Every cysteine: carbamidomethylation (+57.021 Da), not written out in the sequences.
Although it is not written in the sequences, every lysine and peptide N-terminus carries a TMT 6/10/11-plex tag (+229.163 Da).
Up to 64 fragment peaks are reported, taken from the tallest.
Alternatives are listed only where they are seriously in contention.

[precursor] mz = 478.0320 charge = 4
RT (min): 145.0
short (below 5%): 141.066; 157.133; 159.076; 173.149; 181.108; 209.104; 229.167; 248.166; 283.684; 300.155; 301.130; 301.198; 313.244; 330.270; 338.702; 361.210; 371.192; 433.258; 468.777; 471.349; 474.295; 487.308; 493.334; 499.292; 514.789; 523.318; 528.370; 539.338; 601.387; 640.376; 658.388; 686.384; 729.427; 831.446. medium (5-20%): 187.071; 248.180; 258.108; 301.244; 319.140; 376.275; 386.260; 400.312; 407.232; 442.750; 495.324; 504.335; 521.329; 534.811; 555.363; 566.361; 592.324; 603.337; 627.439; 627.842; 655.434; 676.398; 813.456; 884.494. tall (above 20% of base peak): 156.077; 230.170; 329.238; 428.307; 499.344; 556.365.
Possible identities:
1. VVAGVAN[Deamidated]ALAHKYH 99%
Modified residues: deamidation on N7
Monoisotopic mass: 1908.0987 Da
Matched intensity: 82%
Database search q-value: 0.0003
Order not fixed by the main ion series: none
Fragment assignments: 156.077 y1 | 159.076 int AN[Deamidated]-CO | 181.108 int AH-CO | 187.071 int AN[Deamidated] | 209.104 int AH | 230.170 intact tag | 258.108 int AN[Deamidated]A | 300.155 int N[Deamidated]AL | 301.130 y2-H2O | 301.244 a1 | 319.140 y2 | 329.238 b1 | 338.702 y3²⁺ | 371.192 int AN[Deamidated]AL | 400.312 a2 | 407.232 y4²⁺ | 428.307 b2 | 442.750 y5²⁺ | 471.349 a3 | 493.334 int KY-CO | 495.324 int HK | 499.292 y6²⁺ | 499.344 b3 | 521.329 int KY | 528.370 a4 | 534.811 y7²⁺ | 556.365 b4 | 566.361 int AHK | 592.324 y8²⁺ | 627.439 a5 | 627.842 y9²⁺ | 655.434 b5 | 658.388 y3-H2O | 676.398 y3 | 729.427 int AHKY | 813.456 y4 | 884.494 y5

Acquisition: Sample origin: Homo sapiens. Conditions of this sample: material: lung tissue; clinical group: never-smoker lung adenocarcinoma without EGFR or ALK alteration; extract: tryptic peptides, high-pH reversed-phase fraction, global proteome; fraction: 21. Protein cleavage by trypsin. Instrument: Q Exactive, HCD.